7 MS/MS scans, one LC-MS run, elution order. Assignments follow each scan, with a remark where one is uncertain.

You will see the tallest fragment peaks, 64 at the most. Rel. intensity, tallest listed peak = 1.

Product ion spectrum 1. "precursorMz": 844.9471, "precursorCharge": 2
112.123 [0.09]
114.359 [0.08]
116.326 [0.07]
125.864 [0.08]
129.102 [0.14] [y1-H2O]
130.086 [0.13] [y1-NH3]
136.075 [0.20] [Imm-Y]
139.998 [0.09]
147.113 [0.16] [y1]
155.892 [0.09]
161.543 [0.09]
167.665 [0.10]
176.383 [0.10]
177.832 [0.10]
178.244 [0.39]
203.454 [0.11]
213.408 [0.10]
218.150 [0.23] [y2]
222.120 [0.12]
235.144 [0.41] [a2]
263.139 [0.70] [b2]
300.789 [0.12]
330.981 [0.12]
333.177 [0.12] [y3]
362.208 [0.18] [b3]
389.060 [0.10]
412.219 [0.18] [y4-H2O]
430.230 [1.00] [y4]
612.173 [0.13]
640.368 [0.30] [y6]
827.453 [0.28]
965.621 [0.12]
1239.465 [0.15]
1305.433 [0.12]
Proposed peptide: YVVVNSTTGQPIPN[Deamidated]AK, 90%
Mods: deamidation on N14

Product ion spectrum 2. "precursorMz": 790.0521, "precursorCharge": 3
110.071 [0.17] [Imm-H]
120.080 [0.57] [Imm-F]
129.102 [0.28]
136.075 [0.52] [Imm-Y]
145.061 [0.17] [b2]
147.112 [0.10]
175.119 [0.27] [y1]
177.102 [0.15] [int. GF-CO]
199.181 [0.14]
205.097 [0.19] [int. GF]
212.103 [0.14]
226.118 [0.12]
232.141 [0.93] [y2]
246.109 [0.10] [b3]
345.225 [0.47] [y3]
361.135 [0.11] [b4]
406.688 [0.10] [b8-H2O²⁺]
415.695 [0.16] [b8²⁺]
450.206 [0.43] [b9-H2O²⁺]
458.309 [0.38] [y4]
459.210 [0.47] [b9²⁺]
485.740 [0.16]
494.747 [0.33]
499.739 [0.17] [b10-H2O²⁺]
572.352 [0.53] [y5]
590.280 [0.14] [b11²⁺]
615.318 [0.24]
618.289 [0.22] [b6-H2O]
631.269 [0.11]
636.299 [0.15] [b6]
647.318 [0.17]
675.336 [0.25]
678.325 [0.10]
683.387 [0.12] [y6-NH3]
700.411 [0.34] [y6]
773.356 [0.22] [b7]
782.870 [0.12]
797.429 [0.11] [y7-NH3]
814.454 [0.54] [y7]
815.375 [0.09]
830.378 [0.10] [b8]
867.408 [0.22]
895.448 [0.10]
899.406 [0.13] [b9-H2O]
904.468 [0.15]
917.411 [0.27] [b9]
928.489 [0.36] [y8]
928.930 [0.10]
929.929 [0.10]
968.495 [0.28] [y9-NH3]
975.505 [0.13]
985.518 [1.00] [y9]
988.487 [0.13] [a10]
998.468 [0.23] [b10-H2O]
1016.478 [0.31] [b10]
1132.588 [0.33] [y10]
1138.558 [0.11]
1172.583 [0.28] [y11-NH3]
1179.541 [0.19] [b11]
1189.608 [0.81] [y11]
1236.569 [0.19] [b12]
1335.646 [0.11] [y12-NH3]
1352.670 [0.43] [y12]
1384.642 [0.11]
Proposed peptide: SGTN[Deamidated]KFHGSVYGFGNNQNLIGR, 95%
Mods: deamidation on N4

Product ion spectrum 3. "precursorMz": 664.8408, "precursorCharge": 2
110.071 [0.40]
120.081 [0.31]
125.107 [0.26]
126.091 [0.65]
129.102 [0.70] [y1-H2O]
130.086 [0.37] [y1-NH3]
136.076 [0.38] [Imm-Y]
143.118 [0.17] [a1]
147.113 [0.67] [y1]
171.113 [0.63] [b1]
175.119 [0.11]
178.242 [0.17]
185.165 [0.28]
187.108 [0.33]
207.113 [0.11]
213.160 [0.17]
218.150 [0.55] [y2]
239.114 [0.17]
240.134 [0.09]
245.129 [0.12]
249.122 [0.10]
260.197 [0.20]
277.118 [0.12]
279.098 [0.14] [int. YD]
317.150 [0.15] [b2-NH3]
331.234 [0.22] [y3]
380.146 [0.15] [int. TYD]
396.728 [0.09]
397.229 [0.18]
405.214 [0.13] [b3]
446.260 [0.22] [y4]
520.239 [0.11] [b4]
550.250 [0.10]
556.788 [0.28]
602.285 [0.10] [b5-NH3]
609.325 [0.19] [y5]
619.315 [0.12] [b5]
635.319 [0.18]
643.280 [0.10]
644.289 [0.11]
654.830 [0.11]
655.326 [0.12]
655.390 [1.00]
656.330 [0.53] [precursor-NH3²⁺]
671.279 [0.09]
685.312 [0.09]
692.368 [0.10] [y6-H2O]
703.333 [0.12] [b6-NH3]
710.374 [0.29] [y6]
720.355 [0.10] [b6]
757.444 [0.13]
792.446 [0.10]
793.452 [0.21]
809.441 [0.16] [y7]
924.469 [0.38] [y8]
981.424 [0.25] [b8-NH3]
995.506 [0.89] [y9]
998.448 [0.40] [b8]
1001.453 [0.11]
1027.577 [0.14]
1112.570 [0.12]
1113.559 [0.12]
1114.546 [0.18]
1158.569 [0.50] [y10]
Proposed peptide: [Acetyl]-KYADVTYDIAK, 90%
Mods: acetylation on the N-terminus

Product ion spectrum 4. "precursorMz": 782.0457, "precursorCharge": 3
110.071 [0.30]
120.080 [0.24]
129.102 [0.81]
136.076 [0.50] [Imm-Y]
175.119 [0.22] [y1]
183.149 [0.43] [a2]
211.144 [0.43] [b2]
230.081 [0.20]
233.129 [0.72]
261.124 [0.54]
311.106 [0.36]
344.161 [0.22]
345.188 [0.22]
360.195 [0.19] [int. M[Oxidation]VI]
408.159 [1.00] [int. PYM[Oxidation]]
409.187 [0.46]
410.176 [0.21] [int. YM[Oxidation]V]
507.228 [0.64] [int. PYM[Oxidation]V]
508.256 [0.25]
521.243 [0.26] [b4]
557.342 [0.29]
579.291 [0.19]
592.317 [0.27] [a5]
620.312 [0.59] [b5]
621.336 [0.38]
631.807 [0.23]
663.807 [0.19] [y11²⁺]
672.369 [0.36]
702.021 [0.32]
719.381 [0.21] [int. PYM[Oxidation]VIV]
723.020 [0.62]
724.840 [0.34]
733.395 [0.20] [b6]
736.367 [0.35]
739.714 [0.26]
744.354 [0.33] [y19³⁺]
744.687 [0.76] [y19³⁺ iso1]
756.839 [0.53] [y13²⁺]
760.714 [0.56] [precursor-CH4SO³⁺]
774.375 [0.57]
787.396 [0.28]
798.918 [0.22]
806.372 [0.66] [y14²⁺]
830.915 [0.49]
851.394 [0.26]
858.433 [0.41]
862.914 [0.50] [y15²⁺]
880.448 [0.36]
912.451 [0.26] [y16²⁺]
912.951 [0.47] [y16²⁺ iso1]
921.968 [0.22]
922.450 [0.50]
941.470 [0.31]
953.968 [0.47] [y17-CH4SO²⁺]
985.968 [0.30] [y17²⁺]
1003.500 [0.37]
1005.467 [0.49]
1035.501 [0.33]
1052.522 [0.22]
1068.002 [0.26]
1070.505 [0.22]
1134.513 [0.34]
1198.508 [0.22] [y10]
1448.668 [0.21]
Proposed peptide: IPYM[Oxidation]VIVGEKEM[Dioxidation]ADDLVSMR, 25%; else IPYM[Oxidation]VIVGEKEMADDLVSM[Dioxidation]R, 10%

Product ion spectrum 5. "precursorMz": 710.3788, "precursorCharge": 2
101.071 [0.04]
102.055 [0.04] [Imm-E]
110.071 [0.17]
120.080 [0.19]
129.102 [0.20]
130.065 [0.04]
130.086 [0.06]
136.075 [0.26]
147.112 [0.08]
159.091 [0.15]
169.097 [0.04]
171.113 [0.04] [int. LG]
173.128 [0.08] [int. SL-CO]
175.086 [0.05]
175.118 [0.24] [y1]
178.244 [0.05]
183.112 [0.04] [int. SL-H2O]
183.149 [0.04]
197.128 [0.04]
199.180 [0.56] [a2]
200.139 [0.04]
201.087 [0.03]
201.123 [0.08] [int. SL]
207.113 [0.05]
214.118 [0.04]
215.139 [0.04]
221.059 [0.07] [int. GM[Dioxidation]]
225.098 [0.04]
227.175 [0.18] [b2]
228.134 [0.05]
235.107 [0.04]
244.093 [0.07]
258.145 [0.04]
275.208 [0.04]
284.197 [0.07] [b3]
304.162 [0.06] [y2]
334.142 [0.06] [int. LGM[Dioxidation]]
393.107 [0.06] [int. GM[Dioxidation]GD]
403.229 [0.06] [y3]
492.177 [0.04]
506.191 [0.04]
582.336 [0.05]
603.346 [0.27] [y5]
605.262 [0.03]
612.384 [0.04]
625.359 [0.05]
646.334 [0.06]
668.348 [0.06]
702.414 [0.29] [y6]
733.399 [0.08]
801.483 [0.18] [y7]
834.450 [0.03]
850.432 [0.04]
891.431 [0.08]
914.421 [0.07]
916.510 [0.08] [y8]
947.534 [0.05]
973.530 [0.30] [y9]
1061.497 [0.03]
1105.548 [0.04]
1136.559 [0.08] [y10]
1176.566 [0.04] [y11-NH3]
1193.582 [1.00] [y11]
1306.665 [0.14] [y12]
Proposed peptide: ILGM[Dioxidation]GDVVSLVER, 90%
Mods: dioxidation on M4

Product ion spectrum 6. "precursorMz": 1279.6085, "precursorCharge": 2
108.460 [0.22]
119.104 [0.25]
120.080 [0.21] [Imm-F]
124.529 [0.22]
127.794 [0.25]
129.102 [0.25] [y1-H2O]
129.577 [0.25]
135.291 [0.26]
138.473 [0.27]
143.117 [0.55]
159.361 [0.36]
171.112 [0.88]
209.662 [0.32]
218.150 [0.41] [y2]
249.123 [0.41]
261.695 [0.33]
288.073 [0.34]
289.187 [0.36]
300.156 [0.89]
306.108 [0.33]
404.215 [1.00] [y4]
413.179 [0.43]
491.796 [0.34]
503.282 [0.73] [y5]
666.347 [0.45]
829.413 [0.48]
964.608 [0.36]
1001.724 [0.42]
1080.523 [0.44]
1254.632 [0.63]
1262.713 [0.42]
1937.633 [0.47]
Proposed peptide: KM[Oxidation]DAPQEFVFTMQN[Deamidated]GKWVADAK, 35%; else KM[Oxidation]DAPQEFVFTMQ[Deamidated]NGKWVADAK, 5%; else KMDAPQEFVFTM[Oxidation]QNGKWVADAK picked at isotope +1, 5%; else KM[Oxidation]DAPQ[Deamidated]EFVFTMQNGKWVADAK, 5%

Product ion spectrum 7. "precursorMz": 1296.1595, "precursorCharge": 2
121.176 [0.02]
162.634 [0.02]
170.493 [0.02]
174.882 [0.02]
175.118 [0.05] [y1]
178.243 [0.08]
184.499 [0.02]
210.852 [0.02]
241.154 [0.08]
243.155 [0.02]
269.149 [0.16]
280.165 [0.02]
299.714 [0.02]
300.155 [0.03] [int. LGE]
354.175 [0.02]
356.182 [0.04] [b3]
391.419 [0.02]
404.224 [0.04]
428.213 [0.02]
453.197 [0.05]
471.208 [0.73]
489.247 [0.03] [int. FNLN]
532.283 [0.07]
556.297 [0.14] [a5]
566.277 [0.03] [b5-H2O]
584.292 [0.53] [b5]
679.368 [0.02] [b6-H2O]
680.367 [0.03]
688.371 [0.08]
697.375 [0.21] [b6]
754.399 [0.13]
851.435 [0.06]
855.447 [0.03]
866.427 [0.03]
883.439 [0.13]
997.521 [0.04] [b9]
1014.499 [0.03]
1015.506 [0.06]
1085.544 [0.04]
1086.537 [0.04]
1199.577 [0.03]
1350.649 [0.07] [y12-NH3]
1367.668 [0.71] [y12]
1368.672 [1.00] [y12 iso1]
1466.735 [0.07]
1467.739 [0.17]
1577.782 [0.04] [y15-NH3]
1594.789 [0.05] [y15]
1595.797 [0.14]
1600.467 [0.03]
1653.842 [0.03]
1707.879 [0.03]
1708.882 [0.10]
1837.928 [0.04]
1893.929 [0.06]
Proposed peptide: [Delta:H(2)C(2)]-TDLLDIVNSGLGEFNLNFKGGEGR, 25%; else [Delta:H(2)C(2)]-TDLDLIVNSGLGEFNLNFKGGEGR, 10%

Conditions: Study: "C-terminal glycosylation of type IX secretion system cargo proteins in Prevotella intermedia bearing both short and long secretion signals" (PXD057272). The material is from Prevotella intermedia ATCC 25611 = DSM 20706. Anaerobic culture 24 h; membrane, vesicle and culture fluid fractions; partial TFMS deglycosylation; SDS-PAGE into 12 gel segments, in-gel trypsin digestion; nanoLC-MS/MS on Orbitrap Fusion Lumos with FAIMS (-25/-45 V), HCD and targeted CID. The sample: strain: ATCC 25611; medium: brain-heart infusion and tryptic soy broth with hemin, vitamin K and cysteine; time: 24 h growth. Enzymatic digestion was performed using trypsin. Acquisition was done on Orbitrap Fusion Lumos.